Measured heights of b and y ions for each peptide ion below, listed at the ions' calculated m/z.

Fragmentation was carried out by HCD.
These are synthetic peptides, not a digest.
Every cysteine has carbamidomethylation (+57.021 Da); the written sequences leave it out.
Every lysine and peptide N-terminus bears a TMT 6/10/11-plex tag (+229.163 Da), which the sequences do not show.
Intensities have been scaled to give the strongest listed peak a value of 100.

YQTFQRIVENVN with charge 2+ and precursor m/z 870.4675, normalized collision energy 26
133.061:1 y1
232.129:2 y2
346.172:2 y3
393.234:9 b1
475.215:2 y4
521.292:7 b2
527.288:4 b6^2
583.830:4 b7^2
622.340:4 b3
633.364:6 b8^2
697.885:26 b9^2
754.907:45 b10^2
769.408:2 b4
804.441:100 b11^2
843.468:2 y7
897.467:5 b5
971.527:3 y8
1053.568:2 b6
1118.595:5 y9
1166.652:2 b7
1219.643:5 y10
1265.720:5 b8
1347.702:11 y11
1394.763:6 b9
1508.806:2 b10

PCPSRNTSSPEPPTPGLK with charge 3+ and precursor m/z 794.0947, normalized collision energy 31
322.221:11 y4^2
372.744:1 y5^2
376.276:16 y1
414.223:2 b5^2
421.271:3 y6^2
469.797:100 y7^2
471.245:2 b6^2
487.254:4 b2
489.360:3 y2
521.769:1 b7^2
546.381:4 y3
565.285:3 b8^2
582.845:3 y9^2
608.801:12 b9^2
626.361:2 y10^2
643.434:45 y4
657.327:2 b10^2
721.848:98 b11^2
744.482:7 y5
770.375:24 b12^2
818.901:3 b13^2
841.534:22 y6
869.425:19 b14^2
938.587:50 y7
946.462:2 b16^2
947.515:7 y16^2
1003.004:3 b17^2
1027.531:2 y17^2
1129.562:2 b8
1164.683:5 y9
1216.594:8 b9
1442.690:27 b11
1737.843:1 b14

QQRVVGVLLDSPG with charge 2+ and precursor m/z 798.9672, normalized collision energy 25
173.092:23 y2
260.124:8 y3
358.229:1 b1
498.811:3 b7^2
555.353:7 b8^2
601.319:3 y6
611.895:11 b9^2
669.409:100 b10^2
712.925:56 b11^2
761.451:5 b12^2
840.525:3 b5
996.615:4 b7
1109.699:3 b8
1222.783:2 b9
1337.810:5 b10
1424.842:7 b11

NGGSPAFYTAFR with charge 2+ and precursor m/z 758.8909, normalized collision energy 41
175.119:46 y1
322.187:8 y2
344.213:19 b1
393.224:11 y3
401.235:10 b2
458.256:18 b3
494.272:9 y4
545.288:49 b4
642.341:2 b5
657.336:9 y5
713.378:100 b6
804.404:6 y6
860.446:54 b7
875.441:5 y7
972.494:28 y8
1023.510:10 b8
1059.526:5 y9
1116.547:7 y10
1124.557:7 b9
1173.569:21 y11
1195.594:2 b10

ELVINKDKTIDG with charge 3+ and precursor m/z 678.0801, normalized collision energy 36
359.213:56 b1
472.297:53 b2
571.365:75 b3
578.379:9 b6^2
635.892:100 b7^2
674.895:28 y8^2
684.449:25 b4
731.438:34 y9^2
762.456:91 y5
780.972:34 y10^2
798.492:19 b5
837.514:47 y11^2
877.483:25 y6
1270.777:6 b7
1348.784:19 y8
1461.868:9 y9

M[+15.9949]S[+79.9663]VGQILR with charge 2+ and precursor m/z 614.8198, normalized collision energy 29
175.119:100 y1
288.203:29 y2
377.206:18 b1
401.287:24 y3
529.346:14 y4
544.204:16 b2
586.367:74 y5
643.272:2 b3
685.436:78 y6
700.294:5 b4
828.352:15 b5
852.434:8 y7
941.436:12 b6
1054.521:9 b7

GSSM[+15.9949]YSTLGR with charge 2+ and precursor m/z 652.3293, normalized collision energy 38
175.119:100 y1
232.140:19 y2
287.192:27 b1
345.224:28 y3
374.224:20 b2
446.272:17 y4
461.256:23 b3
533.304:17 y5
608.291:30 b4
696.367:23 y6
771.354:11 b5
843.403:2 y7
858.386:6 b6
959.434:10 b7
1072.518:3 b8
1129.540:3 b9

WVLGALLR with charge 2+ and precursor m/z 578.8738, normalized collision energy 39
175.119:100 y1
288.203:6 y2
401.287:4 y3
416.250:47 b1
472.324:4 y4
515.318:34 b2
529.346:17 y5
628.402:16 b3
642.430:27 y6
685.423:31 b4
741.498:38 y7
756.461:68 b5
869.545:42 b6
982.629:10 b7